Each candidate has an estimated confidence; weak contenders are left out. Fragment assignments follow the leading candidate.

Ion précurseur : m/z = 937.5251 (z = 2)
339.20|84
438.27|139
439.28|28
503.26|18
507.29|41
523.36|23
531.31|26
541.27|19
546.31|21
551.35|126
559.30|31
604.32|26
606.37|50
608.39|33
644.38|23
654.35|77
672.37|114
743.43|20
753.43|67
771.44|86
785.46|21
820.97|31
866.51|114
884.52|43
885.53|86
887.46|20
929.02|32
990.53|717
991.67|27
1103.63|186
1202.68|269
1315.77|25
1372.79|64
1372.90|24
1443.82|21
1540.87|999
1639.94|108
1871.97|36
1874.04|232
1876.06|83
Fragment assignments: 990.53 -> y9, 1103.63 -> y10, 1202.68 -> y11, 1315.77 -> y12, 1372.79 -> y13, 1443.82 -> y14, 1540.87 -> y15, 1639.94 -> y16, 672.37 -> b7, 771.44 -> b8, 884.52 -> b9, 541.27 -> b6-H2O, 654.35 -> b7-H2O, 753.43 -> b8-H2O, 866.51 -> b9-H2O, 644.38 -> a7, 929.02 -> precursor-NH3^2+, 1874.04 -> precursor, 551.35 -> int. PAGIVI
Candidate: FSVPAGIVIPSFQALTAR, strong, 90%
Modifications: none; Calculated mass: 1873.0462 Da; Precursor error: -5.6 ppm; Intensity explained: 79%; Cleavages seen: 8 of 17; From protein: Apolipoprotein B-100 (APOB, P04114); Position in protein: 3869-3886; Taxon: Homo sapiens; Observed mass: 1873.036 Da

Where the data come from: The sample was obtained from Homo sapiens. Conditions of this sample: material: esophageal biopsy. Protease used: trypsin. Data were collected on timsTOF Pro 2.